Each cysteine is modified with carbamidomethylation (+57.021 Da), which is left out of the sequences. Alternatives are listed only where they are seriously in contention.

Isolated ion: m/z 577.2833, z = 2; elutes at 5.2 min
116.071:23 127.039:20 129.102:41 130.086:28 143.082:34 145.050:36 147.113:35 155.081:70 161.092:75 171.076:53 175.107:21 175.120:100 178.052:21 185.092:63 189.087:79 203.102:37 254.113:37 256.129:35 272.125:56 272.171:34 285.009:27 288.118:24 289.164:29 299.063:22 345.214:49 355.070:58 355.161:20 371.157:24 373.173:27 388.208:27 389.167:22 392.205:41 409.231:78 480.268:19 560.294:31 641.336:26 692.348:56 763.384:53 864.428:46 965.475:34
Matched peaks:
175.120 → y1
189.087 → b2
409.231 → y3
161.092 → a2
185.092 → int. TT-H2O
692.348 → y6
272.125 → b3-H2O
171.076 → b2-H2O
763.384 → y7
864.428 → y8
392.205 → y3-NH3
203.102 → int. TT
965.475 → y9
560.294 → y5-NH3
289.164 → y5++
373.173 → b4-H2O
288.118 → int. TAD
389.167 → int. TTAD
175.107 → int. TT-CO
355.161 → int. ADPA
480.268 → y4
Peptide: TSTTADPAPHR
Confidence in the match: almost certain, 99%
Chemical formula: C47H76N16O18 | Monoisotopic mass: 1152.5523 Da | Precursor error: -0.3 ppm | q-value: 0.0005 | Protein: Uncharacterized protein (CHLRE_01g040400v5, A8HMI0) | Stretches of unproven order: T1-S2, P9-H10

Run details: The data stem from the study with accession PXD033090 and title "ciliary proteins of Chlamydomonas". This one is from Chlamydomonas reinhardtii. Conditions of this sample: strain: 21gr (CC-1690, mt+); genotype: wild type; material: cilia. The proteins had been digested by trypsin. Fragment spectra were generated by HCD and measured on Q Exactive HF.